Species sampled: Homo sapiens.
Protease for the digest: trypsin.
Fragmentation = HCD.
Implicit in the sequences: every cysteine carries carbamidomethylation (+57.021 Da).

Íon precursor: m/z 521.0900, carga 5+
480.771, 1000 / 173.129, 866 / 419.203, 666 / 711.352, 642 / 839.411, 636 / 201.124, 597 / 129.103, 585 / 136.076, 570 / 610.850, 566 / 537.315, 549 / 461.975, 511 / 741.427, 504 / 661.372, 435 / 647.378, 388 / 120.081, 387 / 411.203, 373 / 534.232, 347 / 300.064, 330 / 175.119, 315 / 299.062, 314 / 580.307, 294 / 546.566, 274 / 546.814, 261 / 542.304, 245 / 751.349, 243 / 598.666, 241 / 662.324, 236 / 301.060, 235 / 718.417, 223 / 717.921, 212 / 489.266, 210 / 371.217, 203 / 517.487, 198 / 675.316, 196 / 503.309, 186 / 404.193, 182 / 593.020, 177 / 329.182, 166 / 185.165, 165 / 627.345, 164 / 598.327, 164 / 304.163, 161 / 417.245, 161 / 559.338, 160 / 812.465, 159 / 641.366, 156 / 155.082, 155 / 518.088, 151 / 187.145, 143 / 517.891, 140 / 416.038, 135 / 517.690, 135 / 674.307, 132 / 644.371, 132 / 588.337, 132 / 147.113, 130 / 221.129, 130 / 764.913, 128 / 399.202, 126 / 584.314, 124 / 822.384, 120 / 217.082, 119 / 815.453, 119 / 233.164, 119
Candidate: RFDDKYTLKLTFISGRTKQQR
Estimated probability: 0.99
PTMs: none
Explained intensity: 41%
Cleavages seen: 11 of 20
Source protein: Signal peptidase complex subunit 2 (SPCS2, Q15005)
Position in protein: 165-185
Order not fixed by the main ion series: R1-D3, T7-K9, S14-T17, K18-Q20
Fragment ions: 175.119 (y1+), 559.338 (y4+), 480.771 (y8++), 537.315 (y9++), 610.850 (y10++), 661.372 (y11++), 717.921 (y12++), 593.020 (y15+++), 647.378 (y16+++), 419.203 (b3+), 534.232 (b4+), 662.324 (b5+), 584.314 (b9++), 764.913 (b12++), 542.304 (y4-NH3+), 404.193 (b6-H2O++), 517.487 (precursor-H2O^5), 517.690 (precursor-NH3^5), 120.081 (imm F), 136.076 (imm Y), 517.891 (precursor-NH3^5 isotope), 518.088 (precursor-NH3^5 2nd isotope), 718.417 (y12++ isotope)